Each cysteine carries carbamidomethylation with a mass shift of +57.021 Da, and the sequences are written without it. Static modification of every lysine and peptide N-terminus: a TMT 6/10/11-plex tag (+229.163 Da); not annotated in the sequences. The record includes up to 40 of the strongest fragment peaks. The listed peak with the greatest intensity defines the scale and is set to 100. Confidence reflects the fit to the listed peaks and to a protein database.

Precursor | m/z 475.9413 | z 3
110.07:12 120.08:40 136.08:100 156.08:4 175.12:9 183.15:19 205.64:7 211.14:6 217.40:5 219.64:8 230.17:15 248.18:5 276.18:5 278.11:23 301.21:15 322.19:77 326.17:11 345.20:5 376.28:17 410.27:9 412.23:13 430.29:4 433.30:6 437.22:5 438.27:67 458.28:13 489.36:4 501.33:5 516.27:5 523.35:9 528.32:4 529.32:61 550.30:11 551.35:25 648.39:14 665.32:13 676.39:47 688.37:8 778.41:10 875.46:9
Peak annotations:
175.12,y1+
322.19,y2+
437.22,y3+
550.30,y4+
665.32,y5+
778.41,y6+
875.46,y7+
301.21,b1+
438.27,b2+
219.64,b2++
551.35,b3+
276.18,b3++
648.39,b4+
410.27,a2+
523.35,a3+
183.15,int(LP-CO)
211.14,int(LP)
326.17,int(PLD)
110.07,imm. H
120.08,imm. F
230.17,cleaved tag
ID: AHLPLDIN(+0.98)FR (secure, 99%)
Elemental formula: C63[13C]4H105N16[15N]O17 | Error: +2.9 ppm | Matched intensity: 54% | Bonds covered: 9 of 9 | Protein match: Laminin subunit alpha-4 (Lama4, F1LTF8) | Residues: 1185-1194 | Protein's organism: Rattus norvegicus | Order not shown by the fragments: none

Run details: The sample was obtained from Rattus norvegicus. Sample conditions: material: adenohypophysis; multiplexed conditions: negative control and GnRH (gonadorelin) treated. Protein cleavage by trypsin. Recorded with HCD fragmentation (instrument: Q Exactive HF).